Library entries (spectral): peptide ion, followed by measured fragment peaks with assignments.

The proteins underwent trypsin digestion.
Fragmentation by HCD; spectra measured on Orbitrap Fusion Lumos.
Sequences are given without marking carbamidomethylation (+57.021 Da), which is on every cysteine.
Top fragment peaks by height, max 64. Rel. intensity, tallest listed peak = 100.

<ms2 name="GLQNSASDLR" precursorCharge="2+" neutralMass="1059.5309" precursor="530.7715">
<mz>110.071 120.080 129.102 130.086 136.075 143.117 147.112 171.112 173.128 175.118 178.257 178.267 183.112 197.128 201.123 215.138 226.117 229.118 232.139 240.133 243.133 244.128 261.155 273.134 288.202 292.093 299.169 301.128 304.161 307.143 313.113 381.672 403.229 417.192 428.200 430.264 431.261 436.713 437.210 445.718 474.707 490.260 493.723 512.317 561.297 577.612 583.255 617.296 648.330 670.285 686.322 732.323 745.347 759.433 762.371 769.337 771.409 799.407 819.357 819.448 873.405 890.428 922.496 948.397</mz>
<RelativeIntensity>58 8 50 12 23 68 21 17 9 35 9 78 11 9 11 40 17 9 8 9 22 9 14 37 64 8 9 37 8 8 10 11 9 22 9 10 9 40 17 14 9 27 18 32 37 9 8 21 45 29 12 11 11 49 100 18 11 11 78 11 30 49 37 22</RelativeIntensity>
<ann>"" "" "" "" "" "a2" "" "b2" "" "y1" "" "" "" "" "" "" "" "" "" "" "" "" "" "" "y2" "" "b3" "" "" "" "" "" "y3" "" "" "" "" "y8-H2O++" "y8-NH3++" "y8++" "" "y4" "" "" "y5" "" "" "" "y6" "" "" "" "y7-NH3" "" "y7" "" "" "" "" "" "y8-NH3" "y8" "" ""</ann>
</ms2>
Conf.: 99%

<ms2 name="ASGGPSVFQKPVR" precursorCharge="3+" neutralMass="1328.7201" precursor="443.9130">
<mz>129.102 130.086 131.081 136.075 143.118 147.112 159.076 173.128 175.118 178.260 178.270 185.164 187.070 187.143 197.128 201.123 212.102 213.159 215.138 221.127 229.118 239.094 240.097 244.092 244.165 258.144 262.150 286.673 288.202 309.156 314.208 327.167 328.192 333.187 337.196 353.208 359.218 371.240 384.734 403.229 423.739 434.266 435.226 437.736 475.289 499.333 503.289 527.286 529.311 557.821 560.268 572.339 586.331 600.354 613.437 617.835 629.852 631.340 673.387 704.146 774.459 786.473 800.391 960.562</mz>
<RelativeIntensity>60 13 14 12 12 46 16 10 50 55 37 94 12 13 13 38 10 48 19 20 16 11 15 13 12 11 21 22 39 12 12 13 27 65 18 11 29 24 23 14 11 13 20 23 11 16 23 13 22 13 31 62 36 10 26 29 13 22 100 11 41 26 26 12</RelativeIntensity>
<ann>"" "" "a2" "" "" "" "b2" "" "y1" "" "" "" "" "" "" "" "" "" "" "" "" "" "" "" "" "" "" "" "" "" "" "" "" "" "" "" "" "y3" "" "" "" "" "" "" "" "y4" "" "" "y9++" "y10++" "" "" "y11++" "" "" "" "y12++" "" "" "" "y6" "" "" "y8"</ann>
</ms2>
Conf.: 99%

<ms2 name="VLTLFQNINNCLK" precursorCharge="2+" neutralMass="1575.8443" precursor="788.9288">
<mz>132.448 133.060 136.075 147.112 164.713 165.674 165.900 175.013 175.118 178.258 178.267 181.048 182.628 185.164 187.143 190.326 207.112 213.020 213.159 215.138 244.092 257.124 281.677 310.212 314.207 321.442 332.657 344.103 357.176 411.533 477.876 571.747 646.314 648.313 663.344 676.369 704.748 860.409 875.441 973.493 1003.497 1076.560 1087.578 1150.561 1263.651 1337.706</mz>
<RelativeIntensity>5 8 16 5 6 4 5 6 6 24 100 5 5 8 24 6 8 6 7 16 11 6 6 9 12 7 8 7 10 7 7 7 8 10 12 8 7 15 12 27 14 8 9 13 8 19</RelativeIntensity>
<ann>"" "" "" "y1" "" "" "" "" "" "" "" "" "" "a2" "" "" "" "" "b2" "" "" "" "" "" "b3" "" "" "" "" "" "" "" "" "y5" "" "" "" "" "y7" "" "y8" "" "" "y9" "y10" ""</ann>
</ms2>
Conf.: 99%

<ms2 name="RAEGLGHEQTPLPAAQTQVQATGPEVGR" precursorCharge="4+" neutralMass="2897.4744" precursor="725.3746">
<mz>178.266 200.102 201.122 212.102 228.133 230.113 232.139 240.133 245.076 261.155 318.144 331.207 368.192 425.710 448.732 462.907 486.920 489.740 510.265 531.258 540.264 557.302 566.776 580.631 586.306 586.636 597.298 602.325 603.326 614.324 623.317 631.334 645.332 662.343 662.677 715.372 721.372 729.376 764.895 773.409 786.408 828.924 847.450 848.449 850.412 870.443 879.448 896.455 897.443 914.466 930.360 933.442 934.468 934.973 943.476 978.480 993.011 1001.396 1013.535 1079.520 1141.591 1220.578 1242.638 1289.656</mz>
<RelativeIntensity>17 9 12 10 10 17 20 9 6 8 8 8 18 8 7 9 10 14 13 14 30 26 9 24 15 30 9 8 8 60 13 11 99 8 12 62 11 73 60 7 66 38 9 10 8 17 16 10 15 100 15 8 8 11 28 8 10 20 49 20 16 15 11 31</RelativeIntensity>
<ann>"" "int. AQ" "" "int. QT-H2O" "int. QV" "int. QT" "y2" "int. PAA" "" "" "" "y3" "int. PAAQ" "b8++" "y9-H2O++" "b13+++" "" "b9++" "b15+++" "b10-H2O++" "b10++" "y5" "" "" "" "b17+++" "y6-NH3" "" "" "y6" "" "" "b12++" "b19+++" "b19+++ 13C" "y7" "b7" "b14++" "b15++" "" "y8" "b16++" "" "" "b8" "b17-H2O++" "b17++" "y9-H2O" "y9-NH3" "y9" "" "" "b18-H2O++" "b18-H2O++ 13C" "b18++" "b9" "b19++" "" "y10" "b10" "y11" "" "y12" "b12"</ann>
</ms2>
Conf.: 99%

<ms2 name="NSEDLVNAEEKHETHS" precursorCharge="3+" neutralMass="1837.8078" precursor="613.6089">
<mz>157.060 174.087 175.118 178.265 184.071 191.464 199.071 201.122 202.082 209.103 216.097 217.081 225.098 243.109 245.076 249.159 268.120 285.154 291.878 297.453 313.115 314.097 331.125 332.109 344.155 358.160 376.206 446.149 475.250 531.249 536.232 562.519 582.279 591.261 592.931 602.267 607.939 610.257 640.795 644.332 656.826 657.327 683.333 697.339 697.839 707.349 738.351 745.846 746.352 754.851 772.387 799.906 810.367 819.373 845.870 862.887 867.398 867.880 868.385 948.487 949.485 996.437 1017.529 1181.513</mz>
<RelativeIntensity>14 40 15 100 11 10 13 17 34 17 24 11 10 13 14 33 10 11 9 9 15 12 16 20 13 11 9 15 14 33 9 10 12 60 13 12 26 22 82 13 11 15 10 36 37 34 11 14 15 77 20 27 41 64 14 26 19 25 41 17 35 14 23 41</RelativeIntensity>
<ann>"" "a2" "" "" "b2-H2O" "" "int. SE-H2O" "" "b2" "" "" "int. SE" "y2-H2O" "y2" "int. ED" "" "" "int. VNA" "" "" "b3-H2O" "b3-NH3" "b3" "int. SED" "y3" "int. EDL" "" "b4" "" "" "" "" "" "y10++" "" "" "prec-NH3+++" "y5" "y11++" "" "" "" "" "y12++" "y12++ 13C" "" "y6" "y13-H2O++" "y13-H2O++ 13C" "y13++" "" "" "y14-H2O++" "y14++" "" "y15++" "y7" "" "" "" "" "y8" "" "y10"</ann>
</ms2>
Conf.: 99%

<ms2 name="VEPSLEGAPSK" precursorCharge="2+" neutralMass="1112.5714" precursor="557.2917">
<mz>108.765 108.883 110.071 122.838 126.054 127.358 129.102 130.086 134.612 136.076 137.358 141.909 147.112 149.019 154.994 159.878 173.128 175.089 175.119 178.262 178.272 179.049 185.092 196.333 201.123 208.856 211.868 223.155 229.118 251.148 268.993 331.197 412.253 436.668 443.237 459.255 548.242 588.299 617.283 701.381 788.414 846.374 860.725 864.394 885.468</mz>
<RelativeIntensity>4 3 4 3 4 3 15 4 4 9 5 4 9 5 4 4 5 5 10 100 12 4 6 4 18 6 5 9 14 7 5 15 6 6 76 9 7 13 6 13 12 6 6 11 38</RelativeIntensity>
<ann>"" "" "" "" "" "" "y1-H2O" "y1-NH3" "" "" "" "" "y1" "" "" "" "" "" "" "" "" "" "int. PS" "" "a2" "" "" "" "b2" "" "" "y3" "" "" "y9++" "y5" "" "y6" "" "y7" "y8" "" "" "" "y9"</ann>
</ms2>
Conf.: 99%